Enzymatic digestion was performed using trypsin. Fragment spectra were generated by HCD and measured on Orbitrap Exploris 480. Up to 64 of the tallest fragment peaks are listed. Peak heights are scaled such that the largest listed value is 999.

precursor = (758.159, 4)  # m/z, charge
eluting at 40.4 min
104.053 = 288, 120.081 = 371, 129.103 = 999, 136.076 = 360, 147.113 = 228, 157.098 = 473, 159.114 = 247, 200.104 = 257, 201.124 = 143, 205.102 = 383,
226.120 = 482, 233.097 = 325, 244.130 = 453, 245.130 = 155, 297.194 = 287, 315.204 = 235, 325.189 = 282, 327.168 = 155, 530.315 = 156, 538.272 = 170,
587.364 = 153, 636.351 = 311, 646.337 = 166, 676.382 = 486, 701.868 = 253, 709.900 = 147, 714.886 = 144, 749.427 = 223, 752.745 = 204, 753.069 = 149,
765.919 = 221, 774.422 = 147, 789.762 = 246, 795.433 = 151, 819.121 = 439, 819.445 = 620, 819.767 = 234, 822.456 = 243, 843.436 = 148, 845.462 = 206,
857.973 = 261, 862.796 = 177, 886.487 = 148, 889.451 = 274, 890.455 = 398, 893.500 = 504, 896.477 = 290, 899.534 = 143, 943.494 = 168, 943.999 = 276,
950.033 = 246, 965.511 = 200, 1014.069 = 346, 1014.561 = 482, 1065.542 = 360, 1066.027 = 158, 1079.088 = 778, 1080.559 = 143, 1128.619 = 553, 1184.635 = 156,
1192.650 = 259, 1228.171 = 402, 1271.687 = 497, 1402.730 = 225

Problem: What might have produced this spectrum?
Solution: VGSVTMAQVEEIAALKMPDLTAKDLEAAK
Match confidence: near certain, 99%

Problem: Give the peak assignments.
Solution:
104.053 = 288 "imm. M", 120.081 = 371 "n/a", 129.103 = 999 "a2", 136.076 = 360 "n/a", 147.113 = 228 "y1", 157.098 = 473 "b2", 159.114 = 247 "n/a", 200.104 = 257 "int(AQ)", 201.124 = 143 "y2-NH3", 205.102 = 383 "int(TM-CO)",
226.120 = 482 "b3-H2O", 233.097 = 325 "int(TM)", 244.130 = 453 "b3", 245.130 = 155 "n/a", 297.194 = 287 "n/a", 315.204 = 235 "n/a", 325.189 = 282 "b4-H2O", 327.168 = 155 "n/a", 530.315 = 156 "y10²⁺", 538.272 = 170 "n/a",
587.364 = 153 "n/a", 636.351 = 311 "y12²⁺", 646.337 = 166 "y6", 676.382 = 486 "n/a", 701.868 = 253 "y13²⁺", 709.900 = 147 "n/a", 714.886 = 144 "n/a", 749.427 = 223 "n/a", 752.745 = 204 "y21³⁺", 753.069 = 149 "n/a",
765.919 = 221 "y14²⁺", 774.422 = 147 "y7", 789.762 = 246 "n/a", 795.433 = 151 "b23³⁺", 819.121 = 439 "y23³⁺", 819.445 = 620 "n/a", 819.767 = 234 "n/a", 822.456 = 243 "y15²⁺", 843.436 = 148 "n/a", 845.462 = 206 "y8",
857.973 = 261 "y16²⁺", 862.796 = 177 "y24³⁺", 886.487 = 148 "n/a", 889.451 = 274 "n/a", 890.455 = 398 "n/a", 893.500 = 504 "y17²⁺", 896.477 = 290 "y25³⁺", 899.534 = 143 "n/a", 943.494 = 168 "n/a", 943.999 = 276 "n/a",
950.033 = 246 "y18²⁺", 965.511 = 200 "n/a", 1014.069 = 346 "n/a", 1014.561 = 482 "y19²⁺", 1065.542 = 360 "n/a", 1066.027 = 158 "n/a", 1079.088 = 778 "y20²⁺", 1080.559 = 143 "n/a", 1128.619 = 553 "y21²⁺", 1184.635 = 156 "n/a",
1192.650 = 259 "b23²⁺", 1228.171 = 402 "y23²⁺", 1271.687 = 497 "y12", 1402.730 = 225 "y13"

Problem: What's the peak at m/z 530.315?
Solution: The ion at m/z 530.315 is y10²⁺, corresponding to the last 10 residues (LTAKDLEAAK), charge 2+.

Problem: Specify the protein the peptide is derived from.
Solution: Large ribosomal subunit protein uL11 (rplK, P62433, Nitratidesulfovibrio vulgaris), residues 97 to 125.

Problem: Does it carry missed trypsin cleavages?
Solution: The peptide has 2, after K16 and K23.

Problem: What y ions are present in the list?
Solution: y1, y6, y7, y8, y10, y12, y13, y14, y15, y16, y17, y18, y19, y20, y21, y23, y24 and y25.